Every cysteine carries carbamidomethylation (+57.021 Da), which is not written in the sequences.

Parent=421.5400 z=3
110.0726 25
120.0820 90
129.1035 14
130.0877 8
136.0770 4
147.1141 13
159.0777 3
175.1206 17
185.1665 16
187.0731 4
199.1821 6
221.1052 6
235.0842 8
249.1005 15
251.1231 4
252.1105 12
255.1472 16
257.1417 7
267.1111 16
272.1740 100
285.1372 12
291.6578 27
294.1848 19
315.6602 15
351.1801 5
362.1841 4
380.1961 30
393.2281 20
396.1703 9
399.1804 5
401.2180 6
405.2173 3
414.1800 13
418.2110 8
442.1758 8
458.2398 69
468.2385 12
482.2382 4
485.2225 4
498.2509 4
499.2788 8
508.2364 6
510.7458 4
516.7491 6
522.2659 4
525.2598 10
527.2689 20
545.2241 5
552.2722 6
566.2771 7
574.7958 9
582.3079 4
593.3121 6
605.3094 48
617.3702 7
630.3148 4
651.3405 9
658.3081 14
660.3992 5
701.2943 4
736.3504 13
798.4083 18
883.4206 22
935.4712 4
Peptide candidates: {"IEHFMFGEPR": 0.99}
Modified residues: none; Intensity explained: 63%; Source protein: Melanoma-associated antigen B10 (MAGEB10, Q96LZ2); Neutral mass: 1261.598 Da; Residues the ladder does not order: I1-E2
Assignments: y2 (272.17), imm F (120.08), y4 (458.24), y5 (605.31), b3 (380.20), imm H (110.07), y7 (883.42), b4 (527.27), y1 (175.12), y2-NH3 (255.15), EH internal (267.11), EH-H2O internal (249.10), b5 (658.31), EHF internal (414.18), y6 (736.35), HF internal (285.14), EHF-H2O internal (396.17), HF-CO internal (257.14), y3 (401.22), EHFM internal (545.22), y8 2+ (510.75), a5 (630.31), GE internal (187.07), b3-H2O (362.18), GE-CO internal (159.08)

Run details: Derived from Homo sapiens. The technique used to fragment the peptides was HCD.